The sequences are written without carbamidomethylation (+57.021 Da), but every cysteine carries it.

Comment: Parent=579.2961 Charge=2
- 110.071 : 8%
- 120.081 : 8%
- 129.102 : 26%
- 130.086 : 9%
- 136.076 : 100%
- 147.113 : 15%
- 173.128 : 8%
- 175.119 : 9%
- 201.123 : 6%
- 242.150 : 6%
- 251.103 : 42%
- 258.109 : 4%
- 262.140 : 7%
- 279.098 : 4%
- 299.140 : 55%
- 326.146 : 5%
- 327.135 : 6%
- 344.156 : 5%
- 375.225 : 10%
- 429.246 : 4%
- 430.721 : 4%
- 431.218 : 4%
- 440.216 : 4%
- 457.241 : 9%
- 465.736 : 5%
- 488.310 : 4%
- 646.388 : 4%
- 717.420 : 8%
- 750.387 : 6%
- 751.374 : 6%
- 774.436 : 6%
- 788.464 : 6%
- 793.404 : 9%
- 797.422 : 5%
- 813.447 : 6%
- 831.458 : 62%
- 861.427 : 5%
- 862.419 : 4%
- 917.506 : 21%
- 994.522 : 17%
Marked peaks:
y1 +K 147.113
y2 +D 262.140
y3 +I 375.225
y4 +I 488.310
y6 +TQ 717.420
y7 +G 774.436
y8 +G 831.458
y9 +Y 994.522
b2 +YY 327.135
y1-H2O 129.102
y1-NH3 130.086
y8-H2O 813.447
a2 299.140
int. QI 242.150
int. GGTQ 344.156
imm Y 136.076
Ranked matches: {"YYGGTQIIDK": "99%"}
Mods: none
Theoretical neutral mass: 1156.5764 Da
Precursor error: +1.0 ppm
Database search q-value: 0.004
Precursor neutral mass: 1156.578 Da

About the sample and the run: Proteolysis was carried out with trypsin. The spectra were recorded on Orbitrap Fusion Lumos.